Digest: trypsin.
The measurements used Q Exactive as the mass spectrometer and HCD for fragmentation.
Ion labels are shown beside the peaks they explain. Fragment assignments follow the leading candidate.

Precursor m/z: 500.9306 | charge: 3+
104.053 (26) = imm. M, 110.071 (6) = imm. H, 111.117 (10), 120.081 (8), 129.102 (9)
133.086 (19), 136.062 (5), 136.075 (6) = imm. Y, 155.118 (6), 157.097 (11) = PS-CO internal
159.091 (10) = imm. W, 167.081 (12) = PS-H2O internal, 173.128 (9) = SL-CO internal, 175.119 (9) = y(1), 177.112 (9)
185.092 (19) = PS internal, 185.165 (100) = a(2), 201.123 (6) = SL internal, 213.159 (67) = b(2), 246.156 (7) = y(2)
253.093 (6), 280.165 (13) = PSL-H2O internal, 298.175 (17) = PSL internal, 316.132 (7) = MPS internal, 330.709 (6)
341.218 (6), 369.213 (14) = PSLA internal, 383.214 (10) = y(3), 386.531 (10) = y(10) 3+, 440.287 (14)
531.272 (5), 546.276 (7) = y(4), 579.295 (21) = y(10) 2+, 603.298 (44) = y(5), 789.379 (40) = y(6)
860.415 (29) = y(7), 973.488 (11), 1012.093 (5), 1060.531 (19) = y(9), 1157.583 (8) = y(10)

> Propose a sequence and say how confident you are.
LVMPSLAWGYHAR
Chance of being right: 0.99
Runners-up: nothing close